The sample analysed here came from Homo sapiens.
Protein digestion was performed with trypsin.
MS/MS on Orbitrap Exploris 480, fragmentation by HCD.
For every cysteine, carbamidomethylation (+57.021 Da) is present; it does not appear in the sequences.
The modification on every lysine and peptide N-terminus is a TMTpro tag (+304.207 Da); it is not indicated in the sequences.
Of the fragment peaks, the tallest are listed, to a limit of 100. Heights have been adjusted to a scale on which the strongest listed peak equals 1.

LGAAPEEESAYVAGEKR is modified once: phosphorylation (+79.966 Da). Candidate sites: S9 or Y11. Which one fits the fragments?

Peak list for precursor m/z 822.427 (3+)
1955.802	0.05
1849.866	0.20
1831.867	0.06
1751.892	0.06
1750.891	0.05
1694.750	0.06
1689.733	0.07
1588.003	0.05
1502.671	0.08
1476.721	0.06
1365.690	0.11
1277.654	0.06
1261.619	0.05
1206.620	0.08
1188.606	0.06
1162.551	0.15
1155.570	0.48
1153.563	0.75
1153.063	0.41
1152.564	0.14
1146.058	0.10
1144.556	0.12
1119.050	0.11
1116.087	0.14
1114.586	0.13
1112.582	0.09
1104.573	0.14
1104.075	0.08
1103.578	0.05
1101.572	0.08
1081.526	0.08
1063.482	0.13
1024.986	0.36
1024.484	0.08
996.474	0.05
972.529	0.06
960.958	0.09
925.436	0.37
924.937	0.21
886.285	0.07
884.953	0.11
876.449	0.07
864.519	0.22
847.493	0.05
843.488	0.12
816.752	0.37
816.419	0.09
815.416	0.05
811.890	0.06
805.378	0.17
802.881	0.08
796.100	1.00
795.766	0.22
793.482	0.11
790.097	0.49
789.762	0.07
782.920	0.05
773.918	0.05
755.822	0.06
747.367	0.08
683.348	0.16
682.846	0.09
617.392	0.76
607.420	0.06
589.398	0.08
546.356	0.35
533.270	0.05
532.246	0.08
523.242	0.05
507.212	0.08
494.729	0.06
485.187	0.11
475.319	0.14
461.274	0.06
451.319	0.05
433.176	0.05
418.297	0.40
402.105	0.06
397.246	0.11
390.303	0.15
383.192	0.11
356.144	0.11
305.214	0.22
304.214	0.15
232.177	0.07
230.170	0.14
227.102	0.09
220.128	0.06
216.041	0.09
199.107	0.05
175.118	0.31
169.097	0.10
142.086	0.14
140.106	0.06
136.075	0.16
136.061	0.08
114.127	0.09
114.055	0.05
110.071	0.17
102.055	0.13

Putting the modification on Y11 matches b9 at 1188.606, y7 at 1206.620 and y8 at 1277.654; putting it on S9 does not. The modification is placed on Y11, which gives LGAAPEEESAY[Phospho]VAGEKR.

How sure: 99%
Peak identities: 175.118 is y1 +R; 607.420 is y2 +K; 304.214 is y2 2+; 793.482 is y4 +GE; 397.246 is y4 2+; 864.519 is y5 +A; 1206.620 is y7 +Y[Phospho]V; 1277.654 is y8 +A; 682.846 is y9 2+ +S; 747.367 is y10 2+ +E; 811.890 is y11 2+ +E; 924.937 is y13 2+ +PE; 1024.484 is y16 2+ +GAA; 418.297 is b1 +L; 475.319 is b2 +G; 546.356 is b3 +A; 617.392 is b4 +A; 843.488 is b6 +PE; 972.529 is b7 +E; 1101.572 is b8 +E; 1188.606 is b9 +S; 1502.671 is b11 +AY[Phospho]; 847.493 is y5-NH3; 802.881 is y11-H2O 2+; 390.303 is a1; 589.398 is a4; 789.762 is p-H3PO4 3+; 816.419 is p-H2O 3+; 816.752 is p-NH3 3+; 356.144 is internal PEE; 402.105 is internal SAY[Phospho]; 485.187 is internal PEEE; 102.055 is immonium E; 136.075 is immonium Y; 216.041 is immonium Y(ph); 305.214 is cleaved tag; 925.436 is y13 2+ isotope